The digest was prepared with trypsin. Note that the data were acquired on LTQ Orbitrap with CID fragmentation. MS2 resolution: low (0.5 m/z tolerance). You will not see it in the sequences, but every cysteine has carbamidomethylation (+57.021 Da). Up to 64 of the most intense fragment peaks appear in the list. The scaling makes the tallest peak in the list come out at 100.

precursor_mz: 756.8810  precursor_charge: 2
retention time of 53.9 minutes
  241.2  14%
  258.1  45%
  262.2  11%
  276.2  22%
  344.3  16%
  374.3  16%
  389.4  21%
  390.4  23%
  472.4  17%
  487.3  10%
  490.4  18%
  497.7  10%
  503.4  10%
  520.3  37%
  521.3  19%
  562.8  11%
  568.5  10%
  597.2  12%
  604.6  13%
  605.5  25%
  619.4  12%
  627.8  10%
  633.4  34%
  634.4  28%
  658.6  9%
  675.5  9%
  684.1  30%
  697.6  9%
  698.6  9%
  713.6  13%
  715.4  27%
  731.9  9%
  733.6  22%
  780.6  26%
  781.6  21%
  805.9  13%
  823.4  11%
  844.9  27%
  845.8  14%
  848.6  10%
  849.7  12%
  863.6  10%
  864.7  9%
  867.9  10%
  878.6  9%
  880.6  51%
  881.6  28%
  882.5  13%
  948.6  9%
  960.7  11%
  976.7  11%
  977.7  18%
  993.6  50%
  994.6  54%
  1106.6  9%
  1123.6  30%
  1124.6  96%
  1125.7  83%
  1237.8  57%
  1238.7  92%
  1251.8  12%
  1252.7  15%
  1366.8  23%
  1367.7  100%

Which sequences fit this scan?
{"FNKPFVFLMIEQ": 0.99}

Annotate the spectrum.
1124.6: b9
1125.7: b9 isotope
1237.8: b10
880.6: b7
993.6: b8
520.3: y4
633.4: y5
1123.6: y9
634.4: b5
881.6: b7 isotope
715.4: b6-H2O
780.6: y6
390.4: b3
1366.8: b11
276.2: y2
733.6: b6
389.4: y3
1251.8: y10
262.2: b2
487.3: b4
863.6: b7-NH3
1106.6: y9-NH3 or b9-H2O

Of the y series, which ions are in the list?
y2, y3, y4, y5, y6, y9 and y10.